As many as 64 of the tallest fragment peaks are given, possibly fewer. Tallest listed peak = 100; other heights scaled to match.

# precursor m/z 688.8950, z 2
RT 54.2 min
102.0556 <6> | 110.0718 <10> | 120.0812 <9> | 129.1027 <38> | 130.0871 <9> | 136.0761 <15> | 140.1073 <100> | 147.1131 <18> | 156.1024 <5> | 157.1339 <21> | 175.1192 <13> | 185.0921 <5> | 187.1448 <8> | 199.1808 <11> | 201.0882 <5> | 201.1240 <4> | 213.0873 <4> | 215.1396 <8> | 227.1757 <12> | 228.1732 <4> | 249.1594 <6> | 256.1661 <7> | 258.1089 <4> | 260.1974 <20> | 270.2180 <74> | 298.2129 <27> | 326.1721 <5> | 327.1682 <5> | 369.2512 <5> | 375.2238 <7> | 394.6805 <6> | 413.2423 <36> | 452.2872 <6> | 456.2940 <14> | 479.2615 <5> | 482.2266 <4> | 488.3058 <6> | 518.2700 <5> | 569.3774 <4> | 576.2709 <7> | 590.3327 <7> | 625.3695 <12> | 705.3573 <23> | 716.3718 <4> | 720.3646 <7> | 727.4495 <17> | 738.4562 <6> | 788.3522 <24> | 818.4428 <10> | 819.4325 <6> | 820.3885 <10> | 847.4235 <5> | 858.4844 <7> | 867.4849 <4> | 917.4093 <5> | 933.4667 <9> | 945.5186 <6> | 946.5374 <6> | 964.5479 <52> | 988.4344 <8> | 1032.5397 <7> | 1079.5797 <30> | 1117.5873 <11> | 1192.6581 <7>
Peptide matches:
  K(+56.03)LDPELHLDIK (90%)
Monoisotopic mass: 1375.7711 Da; Intensity explained: 53%; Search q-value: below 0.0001; Protein's organism: Homo sapiens; Observed mass: 1375.775 Da; Order taken from the database: none
Assignments:
ion	m/z
y1	147.11
y2	260.20
y3	375.22
y4	488.31
y5	625.37
y6	738.46
y7	867.48
y8	964.55
y9	1079.58
y10	1192.66
b2	298.21
b3	413.24
b9	1117.59
y1-H2O	129.10
y1-NH3	130.09
y8-H2O	946.54
a1	157.13
a2	270.22
internal DP-CO	185.09
internal DP	213.09
internal LDP	326.17
internal LHLD	479.26
internal PELHL	590.33
internal PELHLD	705.36
imm. E	102.06
imm. H	110.07

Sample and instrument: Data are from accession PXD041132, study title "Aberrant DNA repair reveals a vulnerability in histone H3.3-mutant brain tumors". The analysed material came from Homo sapiens. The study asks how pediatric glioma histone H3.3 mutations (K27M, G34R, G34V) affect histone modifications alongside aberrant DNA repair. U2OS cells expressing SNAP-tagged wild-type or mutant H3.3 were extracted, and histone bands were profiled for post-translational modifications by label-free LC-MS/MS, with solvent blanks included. Recorded for this sample: strain: U2OS; material: cells (histone gel bands from total extract). Enzymatic digestion was performed using trypsin. Mass spectrometer: Q Exactive HF. Fragmentation method: HCD.